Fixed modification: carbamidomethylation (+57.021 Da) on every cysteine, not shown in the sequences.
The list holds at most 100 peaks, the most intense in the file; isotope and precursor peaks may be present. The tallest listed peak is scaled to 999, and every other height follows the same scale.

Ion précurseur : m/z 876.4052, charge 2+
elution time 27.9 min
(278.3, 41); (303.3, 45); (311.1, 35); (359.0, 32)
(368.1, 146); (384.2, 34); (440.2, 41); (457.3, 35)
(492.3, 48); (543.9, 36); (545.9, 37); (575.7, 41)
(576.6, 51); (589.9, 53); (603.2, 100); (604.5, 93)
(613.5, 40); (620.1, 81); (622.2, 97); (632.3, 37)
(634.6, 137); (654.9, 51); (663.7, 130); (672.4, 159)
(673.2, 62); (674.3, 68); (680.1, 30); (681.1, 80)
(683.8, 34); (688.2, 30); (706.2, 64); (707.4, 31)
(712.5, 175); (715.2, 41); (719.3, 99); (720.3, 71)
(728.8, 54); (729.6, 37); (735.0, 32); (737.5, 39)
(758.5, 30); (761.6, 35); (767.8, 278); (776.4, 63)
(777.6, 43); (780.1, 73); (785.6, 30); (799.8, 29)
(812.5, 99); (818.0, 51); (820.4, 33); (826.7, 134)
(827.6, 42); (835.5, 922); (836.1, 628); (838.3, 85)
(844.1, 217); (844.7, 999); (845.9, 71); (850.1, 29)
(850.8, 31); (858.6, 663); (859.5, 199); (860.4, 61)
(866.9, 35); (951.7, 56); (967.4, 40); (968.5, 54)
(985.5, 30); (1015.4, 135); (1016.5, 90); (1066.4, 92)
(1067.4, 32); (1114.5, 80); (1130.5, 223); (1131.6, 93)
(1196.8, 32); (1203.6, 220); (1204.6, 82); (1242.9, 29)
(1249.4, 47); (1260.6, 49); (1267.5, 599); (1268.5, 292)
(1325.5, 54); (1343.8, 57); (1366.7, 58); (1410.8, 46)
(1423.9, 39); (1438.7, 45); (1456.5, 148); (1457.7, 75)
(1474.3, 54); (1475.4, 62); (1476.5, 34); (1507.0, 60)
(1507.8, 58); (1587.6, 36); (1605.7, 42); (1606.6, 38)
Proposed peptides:
* EAQGVHDTM[Oxidation]FQTIMK	99%
PTMs: oxidation on M9
Calculated mass: 1750.8018 Da
Mass error: -3.4 ppm
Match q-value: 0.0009
Precursor neutral mass: 1750.796 Da
Marked peaks: 311.1 b3-H2O, 368.1 b4-H2O, 457.3 a5, 492.3 y4, 603.2 y5-NH3, 620.1 y5, 622.2 b6, 681.1 b12++, 683.8 y11++, 712.5 y12++, 719.3 b7-H2O, 776.4 y13++, 838.3 b8, 967.4 b9-H2O, 1015.4 y8, 1016.5 y8 13C, 1114.5 b10-H2O, 1130.5 y9, 1131.6 y9 13C, 1260.6 b11, 1267.5 y10, 1268.5 y10 13C, 1366.7 y11, 1456.5 b13-H2O, 1587.6 b14-H2O

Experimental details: The sample: organism: Thraustochytrium sp; strain: ATCC 26185; material: cells; treatment: NaCl 0 g/L. Digested with trypsin. Ion dissociation was performed by CID. Fragment m/z values are accurate only to about 0.5.